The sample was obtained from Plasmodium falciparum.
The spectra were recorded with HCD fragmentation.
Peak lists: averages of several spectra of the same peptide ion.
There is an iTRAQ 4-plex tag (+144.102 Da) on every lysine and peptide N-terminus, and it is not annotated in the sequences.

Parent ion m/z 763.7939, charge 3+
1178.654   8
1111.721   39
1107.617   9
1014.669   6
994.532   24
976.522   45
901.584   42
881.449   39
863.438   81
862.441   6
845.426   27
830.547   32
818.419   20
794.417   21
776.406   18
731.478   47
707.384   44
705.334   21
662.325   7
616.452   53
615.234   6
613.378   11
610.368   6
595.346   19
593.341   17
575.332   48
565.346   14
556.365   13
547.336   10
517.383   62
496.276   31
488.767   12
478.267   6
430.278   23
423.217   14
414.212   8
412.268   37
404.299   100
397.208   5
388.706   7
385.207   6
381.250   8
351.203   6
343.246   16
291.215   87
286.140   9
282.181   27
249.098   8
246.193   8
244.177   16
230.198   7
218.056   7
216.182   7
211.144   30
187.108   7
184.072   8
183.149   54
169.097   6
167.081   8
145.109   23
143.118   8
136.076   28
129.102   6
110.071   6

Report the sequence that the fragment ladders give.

The neutral mass calculated from the precursor m/z 763.7939 and charge 3+ is 2288.360 Da.

y series, C-terminal residue first, counted from water plus a proton (19.018):
y1 291.215: +272.197 = K(+144.10)
y2 404.299: +113.084 = L/I
y3 517.383: +113.084 = L/I
y4 616.452: +99.069 = V
y5 731.478: +115.026 = D
y6 830.547: +99.069 = V
y7 901.584: +71.037 = A
y8 1014.669: +113.085 = L/I
y9 1111.721: +97.052 = P
Remainder from the last y ion to MH+: 1177.65 = residues not identified by this step

b series from the N-terminal end, starting value H+ (1.007):
b1 244.177: +243.170 = V with the terminal +144.10
b2 343.246: +99.069 = V
b3 430.278: +87.032 = S
b4 593.341: +163.063 = Y
b5 707.384: +114.043 = N
b6 794.417: +87.033 = S
b7 881.449: +87.032 = S
b8 994.532: +113.083 = L/I
b9 1107.617: +113.085 = L/I
b10 1178.654: +71.037 = A

The match is VVSYNSSLLAPIAVDVILK (calculated mass 2288.360 Da). The ladders do not distinguish L from I.

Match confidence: 99%
Interpreted peaks:
  291.215 y1
  404.299 y2
  517.383 y3
  616.452 y4
  731.478 y5
  830.547 y6
  901.584 y7
  1014.669 y8
  1111.721 y9
  556.365 y9²⁺
  244.177 b1
  343.246 b2
  430.278 b3
  593.341 b4
  707.384 b5
  794.417 b6
  881.449 b7
  994.532 b8
  1107.617 b9
  1178.654 b10
  412.268 b3-H2O
  575.332 b4-H2O
  776.406 b6-H2O
  863.438 b7-H2O
  976.522 b8-H2O
  216.182 a1
  565.346 a4
  169.097 int. AP
  183.149 int. PI-CO
  187.108 int. VS
  211.144 int. PI
  282.181 int. LAP
  286.140 int. AVD
  381.250 int. PIAV
  385.207 int. AVDV
  496.276 int. PIAVD
  595.346 int. PIAVDV
  136.076 Imm-Y
  145.109 cleaved tag